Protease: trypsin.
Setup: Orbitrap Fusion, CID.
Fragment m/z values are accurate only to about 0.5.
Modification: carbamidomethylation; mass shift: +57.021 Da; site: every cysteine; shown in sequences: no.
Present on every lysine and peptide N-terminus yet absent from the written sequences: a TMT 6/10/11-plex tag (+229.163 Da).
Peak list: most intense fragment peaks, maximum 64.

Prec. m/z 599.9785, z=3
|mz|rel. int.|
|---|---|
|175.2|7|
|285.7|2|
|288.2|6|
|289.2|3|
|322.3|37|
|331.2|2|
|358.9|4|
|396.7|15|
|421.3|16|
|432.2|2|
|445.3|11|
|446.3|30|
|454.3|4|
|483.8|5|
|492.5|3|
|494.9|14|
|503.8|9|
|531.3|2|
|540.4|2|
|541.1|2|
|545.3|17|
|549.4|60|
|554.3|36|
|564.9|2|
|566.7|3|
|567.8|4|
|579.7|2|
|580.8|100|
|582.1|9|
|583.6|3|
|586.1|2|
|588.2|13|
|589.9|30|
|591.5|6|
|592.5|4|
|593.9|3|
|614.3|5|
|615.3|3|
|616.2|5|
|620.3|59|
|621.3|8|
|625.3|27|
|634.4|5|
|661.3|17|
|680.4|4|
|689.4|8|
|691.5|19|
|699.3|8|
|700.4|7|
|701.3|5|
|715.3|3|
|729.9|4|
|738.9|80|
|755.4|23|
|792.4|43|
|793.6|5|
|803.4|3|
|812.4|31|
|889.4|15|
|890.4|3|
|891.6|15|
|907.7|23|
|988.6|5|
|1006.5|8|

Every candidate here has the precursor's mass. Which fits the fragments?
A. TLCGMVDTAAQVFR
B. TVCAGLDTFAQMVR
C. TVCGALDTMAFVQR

TLCGMVDTAAQVFR, candidate A.

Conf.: 0.99
Identified fragments:
175.2	y1
322.3	y2
396.7	y7++ or b5++
421.3	y3
445.3	y8-H2O++
454.3	y8++
494.9	b7-H2O++ or y9-H2O++
503.8	y9++ or b7++
545.3	b8-H2O++
549.4	y4
554.3	b8++
580.8	b9-H2O++
589.9	b9++
620.3	y5
621.3	y5 M+1
625.3	b10++
661.3	b4
689.4	b11++
691.5	y6
738.9	b12++
792.4	b5 or y7
812.4	b13++
891.6	b6
907.7	y8